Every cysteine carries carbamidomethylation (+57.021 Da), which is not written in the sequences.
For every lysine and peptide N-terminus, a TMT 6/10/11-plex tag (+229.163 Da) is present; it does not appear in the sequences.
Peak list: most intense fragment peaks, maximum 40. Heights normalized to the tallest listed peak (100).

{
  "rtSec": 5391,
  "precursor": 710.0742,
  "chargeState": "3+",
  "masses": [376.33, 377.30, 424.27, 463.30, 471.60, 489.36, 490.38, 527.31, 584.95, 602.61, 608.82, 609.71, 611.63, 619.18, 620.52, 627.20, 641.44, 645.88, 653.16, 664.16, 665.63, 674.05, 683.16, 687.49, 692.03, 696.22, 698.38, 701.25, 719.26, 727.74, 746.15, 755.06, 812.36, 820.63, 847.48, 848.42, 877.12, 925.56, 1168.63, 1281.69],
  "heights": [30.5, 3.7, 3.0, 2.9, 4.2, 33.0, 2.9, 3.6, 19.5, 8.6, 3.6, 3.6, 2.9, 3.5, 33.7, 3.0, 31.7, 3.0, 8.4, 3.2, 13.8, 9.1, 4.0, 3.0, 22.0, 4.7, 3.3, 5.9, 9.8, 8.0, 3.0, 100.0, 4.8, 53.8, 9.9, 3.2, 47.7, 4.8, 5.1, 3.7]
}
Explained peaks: y1+ +K = 376.33; y2+ +L = 489.36; y3+ +M = 620.52; y5+ +QV = 847.48; y5++ = 424.27; y8++ +QDI = 602.61; b6+ = 812.36; b7+ +L = 925.56; b7++ = 463.30; b8++ +Q = 527.31; b9+ +D = 1168.63; b9++ = 584.95; b10+ +I = 1281.69; b10++ = 641.44; b12++ +QV = 755.06; b13++ +M = 820.63; b14++ +L = 877.12; y1+ iso1 = 377.30; y2+ iso1 = 490.38; y5+ iso1 = 848.42
Peptide candidates:
#1 PAGDELLQDIQVMLK (0.99)
Chemical formula: C89[13C]8H164N20[15N]2O28S
Mass error: -0.4 ppm
Share of listed intensity explained: 77%
Cleavages seen: 8 of 14
Neutral mass: 2127.201 Da
Order taken from the database: P1-L6, Q11-V12

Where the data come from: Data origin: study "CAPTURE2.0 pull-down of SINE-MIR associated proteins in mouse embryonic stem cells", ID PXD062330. Organism: Mus musculus. Sample details: strain: embryonic stem cells; material: cells; extract: CAPTURE2.0 biotin pull-down (biotinylated dCas9 with MIR-targeting sgRNAs). Peptides were produced with trypsin as the protease. Spectra were recorded on Orbitrap Eclipse using CID fragmentation. Fragments were measured at unit resolution, so match them within 0.5 m/z.